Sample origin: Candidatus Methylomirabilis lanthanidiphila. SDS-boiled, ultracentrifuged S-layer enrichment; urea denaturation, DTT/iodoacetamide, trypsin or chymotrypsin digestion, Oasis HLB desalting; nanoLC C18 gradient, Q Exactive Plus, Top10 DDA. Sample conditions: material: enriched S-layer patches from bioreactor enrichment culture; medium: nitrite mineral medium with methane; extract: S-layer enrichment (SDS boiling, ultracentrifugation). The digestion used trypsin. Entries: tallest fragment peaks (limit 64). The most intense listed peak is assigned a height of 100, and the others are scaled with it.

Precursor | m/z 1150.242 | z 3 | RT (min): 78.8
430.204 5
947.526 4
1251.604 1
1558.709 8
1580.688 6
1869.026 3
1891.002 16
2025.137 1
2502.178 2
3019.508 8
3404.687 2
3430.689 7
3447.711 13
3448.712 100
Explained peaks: p 3448.712, y31 3019.508, b17 1580.688, b4 430.204, y9 947.526, y18 1869.026, b26 2502.178, b26^2 1251.604
Matches:
1. RSADGGVSATTTANPGDPLQANVAIDSLFPAASVR, carrying a sodium ion in place of a proton (+21.982 Da) at an undetermined site 40%
2. anything else 60%
Observed mass: 3447.704 Da